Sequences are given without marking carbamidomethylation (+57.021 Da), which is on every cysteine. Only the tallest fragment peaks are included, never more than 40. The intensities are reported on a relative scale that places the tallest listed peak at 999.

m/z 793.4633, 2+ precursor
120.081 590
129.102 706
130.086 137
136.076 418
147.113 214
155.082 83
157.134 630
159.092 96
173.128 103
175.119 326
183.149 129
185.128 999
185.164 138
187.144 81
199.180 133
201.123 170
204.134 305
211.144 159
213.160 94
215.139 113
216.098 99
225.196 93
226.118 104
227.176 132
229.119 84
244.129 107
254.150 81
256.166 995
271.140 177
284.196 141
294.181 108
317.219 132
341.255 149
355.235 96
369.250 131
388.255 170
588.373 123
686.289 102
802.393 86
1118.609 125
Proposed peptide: ALAIVSDSQLSLAIGK, probability 99%
Calculated monoisotopic mass: 1584.9087 Da; Precursor mass error: +2.1 ppm; Explained intensity: 64%; Bonds covered: 9 of 15; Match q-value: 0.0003; From protein: Transcription termination/antitermination protein NusA (nusA, Q73NP5); Organism: Treponema denticola; Neutral mass: 1584.912 Da
Fragment assignments:
120.081 590 ?
129.102 706 y(1)-H2O
130.086 137 y(1)-NH3
136.076 418 ?
147.113 214 y(1)
155.082 83 ?
157.134 630 a(2)
159.092 96 ?
173.128 103 LS-CO internal
175.119 326 ?
183.149 129 ?
185.128 999 b(2)
185.164 138 IV-CO internal
187.144 81 ?
199.180 133 ?
201.123 170 LS internal
204.134 305 y(2)
211.144 159 ?
213.160 94 IV internal
215.139 113 ?
216.098 99 SQ internal
225.196 93 ?
226.118 104 ?
227.176 132 ?
229.119 84 ?
244.129 107 ?
254.150 81 ?
256.166 995 b(3)
271.140 177 ?
284.196 141 AIV internal
294.181 108 ?
317.219 132 y(3)
341.255 149 a(4)
355.235 96 LAIG internal
369.250 131 b(4)
388.255 170 y(4)
588.373 123 y(6)
686.289 102 ?
802.393 86 ?
1118.609 125 y(11)

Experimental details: Sample: Treponema denticola ATCC 35405. Sample conditions: strain: ATCC 35405. Proteolysis: trypsin. The instrument was Q Exactive.